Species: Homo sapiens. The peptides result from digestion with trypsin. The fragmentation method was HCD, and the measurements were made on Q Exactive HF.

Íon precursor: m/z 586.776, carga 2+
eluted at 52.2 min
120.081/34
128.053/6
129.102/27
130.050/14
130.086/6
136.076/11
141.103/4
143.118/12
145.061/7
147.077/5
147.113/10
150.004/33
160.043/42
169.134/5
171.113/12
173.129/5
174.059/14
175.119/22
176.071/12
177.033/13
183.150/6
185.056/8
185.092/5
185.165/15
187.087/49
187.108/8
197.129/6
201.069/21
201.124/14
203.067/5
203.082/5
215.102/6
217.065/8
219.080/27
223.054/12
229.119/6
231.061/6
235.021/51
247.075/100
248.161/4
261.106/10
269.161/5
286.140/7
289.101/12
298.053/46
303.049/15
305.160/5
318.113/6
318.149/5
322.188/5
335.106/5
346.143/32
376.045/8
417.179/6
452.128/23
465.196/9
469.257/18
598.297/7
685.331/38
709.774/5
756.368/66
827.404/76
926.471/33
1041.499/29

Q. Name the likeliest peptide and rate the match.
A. MDVAASEFFR (99%)

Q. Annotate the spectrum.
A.
- imm F, 120.081
- int VA-CO, 143.118
- int VA, 171.113
- y1, 175.119
- int DV-CO, 187.108
- int DV, 215.102
- a2, 219.080
- b2, 247.075
- int DVA, 286.140
- y2-NH3, 305.160
- a3, 318.149
- y2, 322.188
- b3, 346.143
- b4, 417.179
- y3, 469.257
- y4, 598.297
- y5, 685.331
- y6, 756.368
- y7, 827.404
- y8, 926.471
- y9, 1041.499

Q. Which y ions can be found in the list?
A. y1, y2, y3, y4, y5, y6, y7, y8 and y9.

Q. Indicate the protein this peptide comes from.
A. Alpha-enolase (ENO1, P06733), residues 244 to 253.

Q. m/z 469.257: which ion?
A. At m/z 469.257: y3, corresponding to the last 3 residues (FFR), charge 1+.

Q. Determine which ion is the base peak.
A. You are looking at b2 at m/z 247.075, which corresponds to the first 2 residues (MD), charge 1+.